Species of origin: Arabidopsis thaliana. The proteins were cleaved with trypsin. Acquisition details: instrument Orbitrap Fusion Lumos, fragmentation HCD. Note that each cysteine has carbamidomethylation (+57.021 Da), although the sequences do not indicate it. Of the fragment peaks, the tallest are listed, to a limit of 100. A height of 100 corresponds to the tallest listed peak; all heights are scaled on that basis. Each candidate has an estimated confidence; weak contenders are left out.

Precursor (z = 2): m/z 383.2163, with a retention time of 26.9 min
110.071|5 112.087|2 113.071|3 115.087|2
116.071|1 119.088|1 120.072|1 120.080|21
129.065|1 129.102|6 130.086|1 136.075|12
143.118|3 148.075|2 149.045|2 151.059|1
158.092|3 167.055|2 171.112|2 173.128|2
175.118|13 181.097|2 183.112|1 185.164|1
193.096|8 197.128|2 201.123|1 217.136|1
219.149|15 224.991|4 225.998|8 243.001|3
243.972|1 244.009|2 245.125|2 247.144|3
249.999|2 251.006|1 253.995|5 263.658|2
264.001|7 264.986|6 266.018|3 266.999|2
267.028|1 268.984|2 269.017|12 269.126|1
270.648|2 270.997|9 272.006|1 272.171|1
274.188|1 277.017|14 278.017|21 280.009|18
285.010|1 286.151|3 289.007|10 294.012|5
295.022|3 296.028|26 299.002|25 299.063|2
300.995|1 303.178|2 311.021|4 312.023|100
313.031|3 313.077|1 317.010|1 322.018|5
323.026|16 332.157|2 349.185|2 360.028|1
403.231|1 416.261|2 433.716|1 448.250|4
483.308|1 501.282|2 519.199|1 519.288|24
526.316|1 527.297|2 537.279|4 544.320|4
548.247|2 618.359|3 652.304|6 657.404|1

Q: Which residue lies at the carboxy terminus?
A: Arginine, R.

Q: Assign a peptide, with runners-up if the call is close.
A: FVAVSSR, probability 0.95

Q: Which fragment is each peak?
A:
- 175.118: y1
- 349.185: y3
- 448.250: y4
- 519.288: y5
- 618.359: y6
- 247.144: b2
- 158.092: y1-NH3
- 245.125: y2-NH3
- 332.157: y3-NH3
- 501.282: y5-H2O
- 219.149: a2
- 112.087: R-NH3 immonium
- 120.080: F immonium

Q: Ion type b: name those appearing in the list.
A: b2.

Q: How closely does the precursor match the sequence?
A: The calculated value is m/z 383.2163, and the resulting error is -0.1 ppm.

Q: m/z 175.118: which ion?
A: The peak at m/z 175.118 comes from y1, that is, the last residue (R), charge 1+.